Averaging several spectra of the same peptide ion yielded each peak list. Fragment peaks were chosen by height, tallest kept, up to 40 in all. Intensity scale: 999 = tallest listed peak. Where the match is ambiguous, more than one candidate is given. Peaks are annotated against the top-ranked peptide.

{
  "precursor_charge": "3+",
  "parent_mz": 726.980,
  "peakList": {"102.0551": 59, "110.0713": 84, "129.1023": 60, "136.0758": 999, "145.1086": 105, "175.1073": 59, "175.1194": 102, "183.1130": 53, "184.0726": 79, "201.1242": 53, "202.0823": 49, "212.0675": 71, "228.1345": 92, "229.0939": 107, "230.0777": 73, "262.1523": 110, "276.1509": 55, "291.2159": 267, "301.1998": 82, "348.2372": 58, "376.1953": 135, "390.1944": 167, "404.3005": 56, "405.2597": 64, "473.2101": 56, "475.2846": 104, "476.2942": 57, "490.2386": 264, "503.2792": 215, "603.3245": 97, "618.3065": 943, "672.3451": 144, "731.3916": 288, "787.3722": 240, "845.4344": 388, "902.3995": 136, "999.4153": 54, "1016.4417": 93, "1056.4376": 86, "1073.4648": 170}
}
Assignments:
175.1194	y1 +R
262.1523	y2 +S
376.1953	y3 +N
490.2386	y4 +N
603.3245	y5 +L
276.1509	b1 +[iTRAQ4plex]-M
390.1944	b2 +N
503.2792	b3 +L
618.3065	b4 +D
731.3916	b5 +L
845.4344	b6 +N
473.2101	y4-NH3
672.3451	y6-H3PO4
787.3722	y7-H3PO4
902.3995	y8-H3PO4
1016.4417	y9-H3PO4
1073.4648	y10-H3PO4
475.2846	a3
184.0726	internal NS-H2O
202.0823	internal NS
228.1345	internal NL
229.0939	internal NN
230.0777	internal ND
136.0758	imm Y
145.1086	cleaved tag
476.2942	a3 iso1
Ranking: {"[iTRAQ4plex]-MNLDLNYGNDDS[Phospho]LNNSR": "near certain, 99%"}
Mods: an iTRAQ 4-plex tag on the N-terminus and phosphorylation on S12
Molecular formula: C82[13C]3H136N26[15N]O36PS

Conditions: The sample was taken from Plasmodium falciparum. Fragmentation method: HCD.